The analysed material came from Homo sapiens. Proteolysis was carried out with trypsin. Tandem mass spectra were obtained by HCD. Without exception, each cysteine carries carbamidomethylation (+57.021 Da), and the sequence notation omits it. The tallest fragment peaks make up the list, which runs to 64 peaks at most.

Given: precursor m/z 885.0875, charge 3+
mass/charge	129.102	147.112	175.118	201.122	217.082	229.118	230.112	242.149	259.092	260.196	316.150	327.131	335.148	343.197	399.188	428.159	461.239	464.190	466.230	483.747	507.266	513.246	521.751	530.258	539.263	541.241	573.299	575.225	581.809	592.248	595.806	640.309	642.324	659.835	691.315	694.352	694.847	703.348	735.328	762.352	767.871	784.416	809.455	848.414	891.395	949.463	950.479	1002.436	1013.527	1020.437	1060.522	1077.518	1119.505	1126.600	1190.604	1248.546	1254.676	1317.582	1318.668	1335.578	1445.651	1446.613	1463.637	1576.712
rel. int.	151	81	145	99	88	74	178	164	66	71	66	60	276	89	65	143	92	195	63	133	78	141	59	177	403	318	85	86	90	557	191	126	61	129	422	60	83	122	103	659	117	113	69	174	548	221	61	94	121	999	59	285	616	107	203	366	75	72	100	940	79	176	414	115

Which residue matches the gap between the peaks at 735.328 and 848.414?
Gap of 113.086 observed, consistent with residue mass 113.084 for leucine or isoleucine (L/I).

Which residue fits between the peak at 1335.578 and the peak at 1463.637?
The two peaks differ by 128.059; this matches glutamine (Q), residue mass 128.059.

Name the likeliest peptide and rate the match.
1) KKM[Oxidation]ESDLTQLQSEVEEAVQECR	99%

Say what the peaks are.
y(8) = 1020.437, y(11) = 1335.578, y(6) = 762.352, y(9) = 1119.505, y(4) = 592.248, y(7) = 891.395, y(5) = 691.315, y(12) = 1463.637, b(9)++ = 539.263, y(10) = 1248.546, b(9) = 1077.518, y(2) = 335.148, b(8) = 949.463, b(10) = 1190.604, y(3) = 464.190, b(10)++ = 595.806, int TQ = 230.112, b(9)-H2O++ = 530.258, y(12)-NH3 = 1446.613, b(7) = 848.414, int QL = 242.149, b(2)++ = 129.102, y(1) = 175.118, b(11)++ = 659.835, b(12)++ = 703.348, b(9)-CH4SO = 1013.527, b(13)++ = 767.871, y(13) = 1576.712, b(7)-CH4SO = 784.416, b(10)-CH4SO = 1126.600, b(6) = 735.328, b(11) = 1318.668, int DL-CO = 201.122, int LTQ = 343.197, int ES = 217.082, y(4)-NH3 = 575.225, int DL = 229.118, int EE = 259.092, int SDL = 316.150, b(8)-H2O++ = 466.230

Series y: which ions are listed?
y1, y2, y3, y4, y5, y6, y7, y8, y9, y10, y11, y12 and y13.